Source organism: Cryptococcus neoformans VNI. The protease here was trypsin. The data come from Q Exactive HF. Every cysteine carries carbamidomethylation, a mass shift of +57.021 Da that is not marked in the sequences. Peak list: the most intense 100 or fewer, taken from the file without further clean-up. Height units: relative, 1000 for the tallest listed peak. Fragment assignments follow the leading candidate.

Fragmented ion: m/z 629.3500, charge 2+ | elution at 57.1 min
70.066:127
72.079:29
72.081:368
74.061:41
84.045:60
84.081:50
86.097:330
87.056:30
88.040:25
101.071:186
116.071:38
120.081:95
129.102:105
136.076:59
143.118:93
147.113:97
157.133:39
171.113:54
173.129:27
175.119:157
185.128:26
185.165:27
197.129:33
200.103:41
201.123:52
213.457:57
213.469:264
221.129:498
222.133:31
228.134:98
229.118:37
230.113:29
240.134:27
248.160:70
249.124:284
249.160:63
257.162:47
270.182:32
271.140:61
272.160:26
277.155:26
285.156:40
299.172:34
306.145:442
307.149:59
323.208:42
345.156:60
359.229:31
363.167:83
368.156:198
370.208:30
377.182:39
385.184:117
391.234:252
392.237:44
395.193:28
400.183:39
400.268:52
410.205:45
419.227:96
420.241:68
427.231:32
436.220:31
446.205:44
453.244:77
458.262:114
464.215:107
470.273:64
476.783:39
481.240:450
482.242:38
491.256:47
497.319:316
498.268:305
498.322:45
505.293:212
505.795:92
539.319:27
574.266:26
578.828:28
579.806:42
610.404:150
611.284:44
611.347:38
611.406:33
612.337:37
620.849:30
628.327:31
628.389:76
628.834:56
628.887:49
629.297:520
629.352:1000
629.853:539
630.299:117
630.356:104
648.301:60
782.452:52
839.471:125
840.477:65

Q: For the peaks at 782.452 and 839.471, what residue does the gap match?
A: Measured gap 57.019 versus residue mass 57.021: a match to glycine (G).

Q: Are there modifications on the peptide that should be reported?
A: Modifications to report: none.

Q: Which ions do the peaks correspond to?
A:
y1 175.119
y3 400.268
y4 497.319
y5 610.404
y7 782.452
y8 839.471
y8^2 420.241
y9^2 476.783
y10^2 505.293
y11^2 578.828
b2 249.124
b3 306.145
b4 419.227
b7 648.301
a1 74.061
a2 221.129
a4 391.234
parent^2 629.352
int. GIG 228.134
int. GIGG 285.156
int. PPK 323.208
Imm-P 70.066
Imm-K-NH3 84.081
Imm-L/I 86.097
Imm-D 88.040
Imm-F 120.081
a2 isotope 222.133
b3 isotope 307.149
a4 isotope 392.237
y4 isotope 498.322
y10^2 isotope 505.795
y5 isotope 611.406
parent^2 isotope 629.853
parent^2 2nd isotope 630.356
y8 isotope 840.477

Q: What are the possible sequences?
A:
1. TFGIGGDLPPKR - firm